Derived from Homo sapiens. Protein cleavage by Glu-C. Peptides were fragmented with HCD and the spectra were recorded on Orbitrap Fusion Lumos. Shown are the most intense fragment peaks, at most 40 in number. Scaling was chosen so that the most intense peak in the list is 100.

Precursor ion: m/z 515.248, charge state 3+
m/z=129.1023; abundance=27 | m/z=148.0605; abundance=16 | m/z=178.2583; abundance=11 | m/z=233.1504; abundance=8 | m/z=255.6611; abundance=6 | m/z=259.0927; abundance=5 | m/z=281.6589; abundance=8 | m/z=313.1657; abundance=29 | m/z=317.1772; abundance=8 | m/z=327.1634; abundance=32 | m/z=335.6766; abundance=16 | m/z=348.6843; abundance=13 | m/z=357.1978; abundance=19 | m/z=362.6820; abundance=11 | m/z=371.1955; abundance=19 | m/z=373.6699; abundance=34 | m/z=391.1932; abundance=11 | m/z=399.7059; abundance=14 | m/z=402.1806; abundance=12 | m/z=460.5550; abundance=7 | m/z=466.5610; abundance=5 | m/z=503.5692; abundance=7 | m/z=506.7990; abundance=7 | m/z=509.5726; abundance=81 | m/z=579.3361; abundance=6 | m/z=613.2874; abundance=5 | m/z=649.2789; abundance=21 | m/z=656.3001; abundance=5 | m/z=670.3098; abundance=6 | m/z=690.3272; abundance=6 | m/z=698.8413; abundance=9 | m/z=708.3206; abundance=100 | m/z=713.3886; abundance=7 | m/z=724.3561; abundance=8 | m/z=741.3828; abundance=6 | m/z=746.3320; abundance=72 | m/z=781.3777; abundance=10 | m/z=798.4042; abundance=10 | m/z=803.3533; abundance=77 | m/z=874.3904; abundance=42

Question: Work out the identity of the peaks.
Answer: 708.3206: y13(2+), 509.5726: p-NH3(3+), 803.3533: y7, 746.3320: y6, 874.3904: y8, 373.6699: y6(2+), 327.1634: b6-NH3(2+), 649.2789: y5, 371.1955: b7(2+), 335.6766: b6(2+), 148.0605: y1, 399.7059: b8(2+), 402.1806: y7(2+), 391.1932: b8-NH3(2+), 362.6820: b7-NH3(2+), 798.4042: b8, 781.3777: b8-NH3, 698.8413: b13(2+), 724.3561: b7-NH3, 713.3886: a7, 741.3828: b7, 690.3272: b13-NH3(2+), 255.6611: b5(2+), 259.0927: y2-H2O

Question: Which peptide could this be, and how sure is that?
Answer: KGRAPC(cam)AGPSREEE, probability 99%

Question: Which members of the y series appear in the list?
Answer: y1, y5, y6, y7, y8 and y13.

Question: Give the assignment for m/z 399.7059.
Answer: What appears at m/z 399.7059 is b8(2+), namely the first 8 residues (KGRAPCAG), charge 2+.

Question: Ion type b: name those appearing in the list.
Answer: b5, b6, b7, b8 and b13.